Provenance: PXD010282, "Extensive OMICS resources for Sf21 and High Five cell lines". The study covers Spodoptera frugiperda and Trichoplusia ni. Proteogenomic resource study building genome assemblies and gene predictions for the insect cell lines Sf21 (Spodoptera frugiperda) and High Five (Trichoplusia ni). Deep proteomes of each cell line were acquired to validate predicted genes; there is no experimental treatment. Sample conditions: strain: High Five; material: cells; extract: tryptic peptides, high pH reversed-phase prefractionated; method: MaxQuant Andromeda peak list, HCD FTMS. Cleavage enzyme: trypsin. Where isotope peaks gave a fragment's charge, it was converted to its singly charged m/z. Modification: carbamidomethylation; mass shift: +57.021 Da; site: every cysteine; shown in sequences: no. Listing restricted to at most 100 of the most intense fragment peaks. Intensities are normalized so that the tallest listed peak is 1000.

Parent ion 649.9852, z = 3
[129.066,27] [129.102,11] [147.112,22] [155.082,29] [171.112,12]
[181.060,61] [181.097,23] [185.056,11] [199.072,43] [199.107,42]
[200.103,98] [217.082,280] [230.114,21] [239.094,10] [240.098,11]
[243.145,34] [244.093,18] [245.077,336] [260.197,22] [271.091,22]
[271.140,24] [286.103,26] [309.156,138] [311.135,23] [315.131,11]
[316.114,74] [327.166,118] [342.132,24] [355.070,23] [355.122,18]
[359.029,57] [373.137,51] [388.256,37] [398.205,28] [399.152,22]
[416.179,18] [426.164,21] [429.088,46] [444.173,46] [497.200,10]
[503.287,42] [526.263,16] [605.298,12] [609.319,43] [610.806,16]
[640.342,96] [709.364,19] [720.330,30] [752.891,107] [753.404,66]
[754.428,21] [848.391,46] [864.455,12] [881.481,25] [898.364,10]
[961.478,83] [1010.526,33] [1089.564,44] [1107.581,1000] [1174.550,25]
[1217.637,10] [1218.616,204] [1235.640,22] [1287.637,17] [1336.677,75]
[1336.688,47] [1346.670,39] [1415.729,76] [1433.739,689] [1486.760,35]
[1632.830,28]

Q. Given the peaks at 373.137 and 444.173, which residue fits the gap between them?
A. The spacing of 71.036 matches alanine (A), whose residue mass is 71.037.

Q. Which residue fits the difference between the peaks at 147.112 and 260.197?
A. Gap of 113.085 observed, consistent with residue mass 113.084 for leucine or isoleucine (L/I).

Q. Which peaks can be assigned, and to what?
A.
147.11: y1+ +K
260.20: y2+ +I
388.26: y3+ +Q
503.29: y4+ +D
640.34: y5+ +H
881.48: y7+ +QL
1010.53: y8+ +E
1107.58: y9+ +P
1235.64: y10+ +Q
1336.69: y11+ +T
1433.74: y12+ +P
752.89: y13++ +A
1632.83: y15+ +GA
245.08: b2+ +DE
316.11: b3+ +A
373.14: b4+ +G
444.17: b5+ +A
129.10: y1-H2O+
864.46: y7-NH3+
1089.56: y9-H2O+
1217.64: y10-H2O+
1218.62: y10-NH3+
609.32: y10-H2O++
1415.73: y12-H2O+
1486.76: y13-H2O+
355.12: b4-H2O+
426.16: b5-H2O+
497.20: b6-H2O+
217.08: a2+
416.18: a5+
129.07: AG internal
171.11: PT-CO internal
181.10: PT-H2O internal
199.11: PT internal
200.10: AGA internal
230.11: TQ internal
244.09: DQ internal
271.14: AGAA internal
309.16: PTQ-H2O internal
327.17: PTQ internal
398.21: APTQ internal
720.33: PEQLHD internal

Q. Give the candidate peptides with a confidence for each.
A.
  DEAGAAPTQPEQLHDQIK [high, 99%]

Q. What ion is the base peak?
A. That peak, m/z 1107.581, is y9+: the last 9 residues (PEQLHDQIK), charge 1+.